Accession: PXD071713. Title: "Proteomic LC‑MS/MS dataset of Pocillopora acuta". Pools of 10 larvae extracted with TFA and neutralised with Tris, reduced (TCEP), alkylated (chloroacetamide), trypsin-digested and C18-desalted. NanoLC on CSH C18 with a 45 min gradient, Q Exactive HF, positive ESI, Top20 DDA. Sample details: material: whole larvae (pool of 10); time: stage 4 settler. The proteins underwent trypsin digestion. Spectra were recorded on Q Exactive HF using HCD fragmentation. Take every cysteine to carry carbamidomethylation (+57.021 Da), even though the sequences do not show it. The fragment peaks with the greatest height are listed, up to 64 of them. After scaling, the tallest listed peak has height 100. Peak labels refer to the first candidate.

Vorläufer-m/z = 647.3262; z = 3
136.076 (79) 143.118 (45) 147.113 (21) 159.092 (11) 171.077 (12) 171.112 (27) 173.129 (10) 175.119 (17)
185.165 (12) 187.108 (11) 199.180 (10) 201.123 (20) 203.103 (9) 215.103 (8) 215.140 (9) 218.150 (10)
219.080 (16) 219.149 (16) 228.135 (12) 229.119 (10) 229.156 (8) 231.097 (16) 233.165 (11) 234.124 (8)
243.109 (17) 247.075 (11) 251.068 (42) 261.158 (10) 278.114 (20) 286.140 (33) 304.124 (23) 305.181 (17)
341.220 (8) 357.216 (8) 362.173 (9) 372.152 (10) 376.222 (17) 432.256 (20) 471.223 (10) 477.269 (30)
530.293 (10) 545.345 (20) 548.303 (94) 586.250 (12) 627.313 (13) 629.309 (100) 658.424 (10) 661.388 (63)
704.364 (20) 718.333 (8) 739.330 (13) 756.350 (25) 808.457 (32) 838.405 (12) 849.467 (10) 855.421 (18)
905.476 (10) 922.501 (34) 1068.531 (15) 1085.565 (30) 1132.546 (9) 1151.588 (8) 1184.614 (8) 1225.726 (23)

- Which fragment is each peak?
  147.113 = y1, 218.150 = y2, 305.181 = y3, 376.222 = y4, 477.269 = y5, 548.303 = y6, 661.388 = y7, 808.457 = y8, 922.501 = y9, 1085.565 = y10, 171.112 = b2, 286.140 = b3, 627.313 = b6, 756.350 = b7, 855.421 = b8, 201.123 = y2-17, 530.293 = y6-18, 905.476 = y9-17, 1068.531 = y10-17, 739.330 = b7-17, 143.118 = a2, 187.108 = int VD-28, 215.103 = int VD, 229.119 = int EV, 233.165 = int FL-28, 243.109 = int NQ, 261.158 = int FL, 278.114 = int YN, 357.216 = int LATA, 372.152 = int NQE, 471.223 = int VNQE, 136.076 = immonium Y

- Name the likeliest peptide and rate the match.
  1. AVDVNQEVYNFLATASAK (prob. 90%)

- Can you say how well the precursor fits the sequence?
  The m/z calculates to 647.3302, so the error is -6.1 ppm.

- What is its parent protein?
  Aconitate hydratase, mitochondrial (pdam_00012716, A0A3M6UMV8, Pocillopora damicornis), residues 144 to 161 (not unique: other genes encoding it, 1).

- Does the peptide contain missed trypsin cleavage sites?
  None present.